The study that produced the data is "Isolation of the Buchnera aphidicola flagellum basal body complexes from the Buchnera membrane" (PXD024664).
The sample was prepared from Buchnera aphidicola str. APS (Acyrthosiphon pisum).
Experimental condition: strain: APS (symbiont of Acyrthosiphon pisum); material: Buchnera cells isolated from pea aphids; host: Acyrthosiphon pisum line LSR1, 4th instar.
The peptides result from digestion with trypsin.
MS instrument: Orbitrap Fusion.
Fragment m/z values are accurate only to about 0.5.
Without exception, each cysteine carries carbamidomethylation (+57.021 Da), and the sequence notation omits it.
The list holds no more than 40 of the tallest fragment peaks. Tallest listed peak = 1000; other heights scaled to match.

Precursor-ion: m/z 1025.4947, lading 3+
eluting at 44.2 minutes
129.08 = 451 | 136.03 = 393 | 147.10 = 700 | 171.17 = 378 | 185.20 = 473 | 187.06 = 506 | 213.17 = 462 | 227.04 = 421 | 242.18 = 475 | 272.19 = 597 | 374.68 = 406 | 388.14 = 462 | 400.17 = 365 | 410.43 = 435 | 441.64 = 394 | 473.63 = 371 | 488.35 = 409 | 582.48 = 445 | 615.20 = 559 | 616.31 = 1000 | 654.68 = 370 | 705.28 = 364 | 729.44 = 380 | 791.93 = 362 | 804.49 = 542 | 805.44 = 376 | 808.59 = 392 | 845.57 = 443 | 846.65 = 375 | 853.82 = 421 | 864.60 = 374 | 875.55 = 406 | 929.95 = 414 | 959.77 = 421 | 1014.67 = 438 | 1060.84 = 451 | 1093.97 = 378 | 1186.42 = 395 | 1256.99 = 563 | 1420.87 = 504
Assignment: SALQYAASVAGLM(ox)ITTECM(ox)VTDLPKEDK - 0.90
Modified residues: oxidation on M13 and oxidation on M19
Formula: C130H216N32O47S3
Calculated monoisotopic mass: 3073.4658 Da
Intensity explained: 27%
Source protein: Chaperonin GroEL (groEL, P25750)
Residues: 502-529
Order taken from the database: S1-L3, A6-D22, P24-D27
Peak identities: 129.08 -> y1-H2O; 136.03 -> immonium Y; 147.10 -> y1; 272.19 -> b3; 400.17 -> b4; 616.31 -> y5; 705.28 -> b7 or y18^3; 729.44 -> y6; 1256.99 -> y23^2